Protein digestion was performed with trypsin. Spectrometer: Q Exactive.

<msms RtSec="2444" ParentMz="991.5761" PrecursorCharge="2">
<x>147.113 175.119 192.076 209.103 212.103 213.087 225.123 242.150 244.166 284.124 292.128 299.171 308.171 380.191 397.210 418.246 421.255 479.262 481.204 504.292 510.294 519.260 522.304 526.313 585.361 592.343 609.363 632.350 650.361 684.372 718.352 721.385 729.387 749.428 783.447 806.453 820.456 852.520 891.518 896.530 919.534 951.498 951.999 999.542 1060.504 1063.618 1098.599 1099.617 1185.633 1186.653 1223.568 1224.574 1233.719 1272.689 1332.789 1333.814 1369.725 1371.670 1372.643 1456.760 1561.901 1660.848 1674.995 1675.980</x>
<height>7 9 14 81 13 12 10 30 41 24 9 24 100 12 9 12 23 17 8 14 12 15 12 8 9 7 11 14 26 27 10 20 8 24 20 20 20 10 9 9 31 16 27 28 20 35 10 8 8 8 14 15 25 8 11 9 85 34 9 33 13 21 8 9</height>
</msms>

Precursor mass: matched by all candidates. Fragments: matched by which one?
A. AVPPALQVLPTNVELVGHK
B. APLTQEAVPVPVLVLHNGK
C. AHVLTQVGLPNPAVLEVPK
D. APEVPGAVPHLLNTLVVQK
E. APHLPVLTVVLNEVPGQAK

AHVLTQVGLPNPAVLEVPK (C).

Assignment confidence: almost certain
Annotation: b3 308.17, b2 209.10, y2 244.17, y10 1063.62, b9 919.53, b6 650.36, y12 1233.72, b7 749.43, b4 421.26, b8 806.45, b16++ 820.46, int(PNPAV) 479.26, b5-H2O 504.29, b6-H2O 632.35, int(PN) 212.10, y15 1561.90, b5 522.30, int(PNPA) 380.19, int(PAVLE) 510.29, int(PAVLEV) 609.36, y13 1332.79, y8 852.52, y5 585.36, y16 1675.00, int(PNPAVL) 592.34, y1 147.11